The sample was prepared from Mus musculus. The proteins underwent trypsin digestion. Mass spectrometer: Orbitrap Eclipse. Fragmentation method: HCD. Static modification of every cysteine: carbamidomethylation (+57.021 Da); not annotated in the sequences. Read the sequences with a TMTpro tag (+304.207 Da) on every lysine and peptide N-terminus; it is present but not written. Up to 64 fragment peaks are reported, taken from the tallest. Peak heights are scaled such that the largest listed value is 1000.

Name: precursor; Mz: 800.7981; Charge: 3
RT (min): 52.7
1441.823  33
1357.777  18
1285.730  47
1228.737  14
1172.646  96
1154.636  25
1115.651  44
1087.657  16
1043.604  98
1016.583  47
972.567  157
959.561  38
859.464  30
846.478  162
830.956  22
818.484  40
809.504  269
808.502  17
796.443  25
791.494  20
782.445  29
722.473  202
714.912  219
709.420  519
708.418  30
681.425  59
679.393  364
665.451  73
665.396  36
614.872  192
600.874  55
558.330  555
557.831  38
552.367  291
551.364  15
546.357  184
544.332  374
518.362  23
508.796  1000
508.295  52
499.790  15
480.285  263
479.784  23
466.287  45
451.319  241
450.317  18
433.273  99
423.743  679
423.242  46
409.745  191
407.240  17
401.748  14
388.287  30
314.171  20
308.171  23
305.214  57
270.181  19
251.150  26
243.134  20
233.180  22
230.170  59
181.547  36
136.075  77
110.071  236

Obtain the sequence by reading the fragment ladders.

Precursor (3+) at m/z 800.7981: neutral mass 2399.372 Da.

From the C-terminus, the y series, with water plus one proton (19.018) as its origin:
y1 451.319: +432.301 = K(+304.21)
y2 552.367: +101.048 = T
y3 665.451: +113.084 = L/I
y4 722.473: +57.022 = G
y5 809.504: +87.031 = S
y6 972.567: +163.063 = Y
y7 1043.604: +71.037 = A
y8 1172.646: +129.042 = E
y9 1285.730: +113.084 = L/I
y 1441.823: +156.093 = a gap, perhaps R, or G + V
Intact peptide (MH+) less the final y ion: 958.56 = residues left unassigned

Starting from a proton (1.007), the b series reads from the N-terminus:
b1 433.273: +432.266 = Q with the terminal +304.21
b2 546.357: +113.084 = L/I
b3 709.420: +163.063 = Y
b4 846.478: +137.058 = H
b5 959.561: +113.083 = L/I
b6 1016.583: +57.022 = G
b7 1115.651: +99.068 = V
b8 1228.737: +113.086 = L/I
b9 1357.777: +129.040 = E

Answer: the peptide is QLYHLGVIEAYSGLTK, with calculated mass 2399.371 Da. These steps cannot tell L from I.

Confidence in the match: firm, 99%
Assigned peaks:
110.07: immonium H
136.08: immonium Y
243.13: IE internal
251.15: HL internal
270.18: LGV internal
305.21: tag ion
308.17: HLG internal
314.17: IEA internal
407.24: HLGV internal
423.74: b4^2+
433.27: b1
451.32: y1
480.29: b5^2+
499.79: b6-H2O^2+
508.80: b6^2+
518.36: a2
546.36: b2
552.37: y2
558.33: b7^2+
614.87: b8^2+
665.45: y3
679.39: b9^2+
681.43: a3
709.42: b3
714.91: b10^2+
722.47: y4
791.49: y5-H2O
796.44: b11^2+
809.50: y5
818.48: a4
830.96: b12-H2O^2+
846.48: b4
859.46: b13-H2O^2+
959.56: b5
972.57: y6
1016.58: b6
1043.60: y7
1087.66: a7
1115.65: b7
1154.64: y8-H2O
1172.65: y8
1228.74: b8
1285.73: y9
1357.78: b9
1441.82: y11